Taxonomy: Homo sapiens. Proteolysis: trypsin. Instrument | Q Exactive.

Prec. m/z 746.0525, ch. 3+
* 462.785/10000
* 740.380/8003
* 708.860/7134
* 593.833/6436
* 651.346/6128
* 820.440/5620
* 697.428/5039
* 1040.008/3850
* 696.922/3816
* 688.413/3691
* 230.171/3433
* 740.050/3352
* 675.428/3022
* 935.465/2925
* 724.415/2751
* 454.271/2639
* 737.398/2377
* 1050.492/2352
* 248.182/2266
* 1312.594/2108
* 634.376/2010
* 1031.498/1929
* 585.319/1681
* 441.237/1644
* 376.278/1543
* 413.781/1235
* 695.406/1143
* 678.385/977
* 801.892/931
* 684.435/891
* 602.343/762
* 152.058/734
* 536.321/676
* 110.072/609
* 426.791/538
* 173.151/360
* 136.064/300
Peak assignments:
376.28 y1
634.38 y4
820.44 y6
935.47 y7
1050.49 y8
1312.59 y10
462.79 b6^2
536.32 b7^2
593.83 b8^2
651.35 b9^2
708.86 b10^2
801.89 b12^2
454.27 b6-NH3^2
585.32 b8-NH3^2
740.05 precursor-H2O^3
740.38 precursor-NH3^3
230.17 intact tag
Ranked matches:
1) (+229.16)-RRPGLDFDDDGEGNSK(+229.16) (confidence 0.90)
Elemental formula: C88[13C]8H152N26[15N]2O33
Mass error: +3.2 ppm
Explained intensity: 64%
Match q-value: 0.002
Species: Homo sapiens
Neutral mass: 2235.136 Da
Residues the ladder does not order: R1-D6, G11-E12, G13-S15